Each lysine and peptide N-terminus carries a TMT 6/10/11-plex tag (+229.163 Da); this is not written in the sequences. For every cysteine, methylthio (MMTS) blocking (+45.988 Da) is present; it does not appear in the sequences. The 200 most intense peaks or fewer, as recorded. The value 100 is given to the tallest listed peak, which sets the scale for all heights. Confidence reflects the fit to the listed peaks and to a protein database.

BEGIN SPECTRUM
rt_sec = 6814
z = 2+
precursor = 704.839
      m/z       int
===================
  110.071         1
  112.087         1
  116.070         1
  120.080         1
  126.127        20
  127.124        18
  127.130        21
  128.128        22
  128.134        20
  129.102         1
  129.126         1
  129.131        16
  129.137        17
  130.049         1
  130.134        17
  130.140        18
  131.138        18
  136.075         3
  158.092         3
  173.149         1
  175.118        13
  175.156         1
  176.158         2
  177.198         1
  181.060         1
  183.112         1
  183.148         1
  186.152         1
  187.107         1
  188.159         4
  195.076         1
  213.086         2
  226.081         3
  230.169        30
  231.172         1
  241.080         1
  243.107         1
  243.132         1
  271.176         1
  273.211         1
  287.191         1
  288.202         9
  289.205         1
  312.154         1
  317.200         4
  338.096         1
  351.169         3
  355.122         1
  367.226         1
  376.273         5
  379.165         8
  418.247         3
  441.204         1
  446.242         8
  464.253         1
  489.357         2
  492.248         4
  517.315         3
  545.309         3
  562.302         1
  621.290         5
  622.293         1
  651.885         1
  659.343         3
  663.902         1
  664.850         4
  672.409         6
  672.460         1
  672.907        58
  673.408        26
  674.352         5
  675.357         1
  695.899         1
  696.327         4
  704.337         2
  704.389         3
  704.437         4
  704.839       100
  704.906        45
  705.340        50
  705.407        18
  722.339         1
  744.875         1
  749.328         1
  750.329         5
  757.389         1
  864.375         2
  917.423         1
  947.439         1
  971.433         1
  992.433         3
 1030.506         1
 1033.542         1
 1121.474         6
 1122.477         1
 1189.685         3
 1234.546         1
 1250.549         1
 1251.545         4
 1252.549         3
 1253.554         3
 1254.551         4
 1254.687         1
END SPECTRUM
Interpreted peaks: 112.087 = imm. R-NH3 | 126.127 = reporter | 127.124 = reporter | 127.130 = reporter | 128.128 = reporter | 128.134 = reporter | 129.126 = reporter | 129.131 = reporter | 129.137 = reporter | 130.134 = reporter | 130.140 = reporter | 131.138 = reporter | 158.092 = y(1)-NH3 | 175.118 = y(1) | 230.169 = intact tag | 231.172 = intact tag isotope | 271.176 = y(2)-NH3 | 288.202 = y(2) | 289.205 = y(2) isotope | 351.169 = a(1) | 379.165 = b(1) | 464.253 = a(2) | 492.248 = b(2) | 621.290 = b(3) | 622.293 = b(3) isotope | 659.343 = y(5) | 696.327 = parent-NH3²⁺ | 704.839 = parent²⁺ | 705.340 = parent²⁺ isotope | 722.339 = a(4) | 750.329 = b(4) | 864.375 = b(5) | 917.423 = y(7) | 992.433 = b(6) | 1030.506 = y(8) | 1121.474 = b(7) | 1122.477 = b(7) isotope
Match: CLEENQELR
Est. probability: 0.99
Elemental formula: C54[13C]4H98N15[15N]O20S2
Monoisotopic mass: 1407.6689 Da
Matched intensity: 63%
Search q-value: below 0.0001
Residues whose order the peaks leave open: none

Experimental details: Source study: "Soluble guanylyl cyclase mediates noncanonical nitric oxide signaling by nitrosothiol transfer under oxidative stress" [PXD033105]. The study covers Mus musculus and Rattus norvegicus. The study asks how soluble guanylyl cyclase (GC1) alpha subunit transfers nitrosothiols to other proteins (transnitrosation) under oxidative stress, including to oxidized thioredoxin 1 and RhoA. Cysteine S-nitrosation targets were identified by TMT-labelled quantitative proteomics with biotin-switch enrichment of modified peptides. Proteins were cut into peptides with trypsin. MS/MS acquired on Q Exactive HF.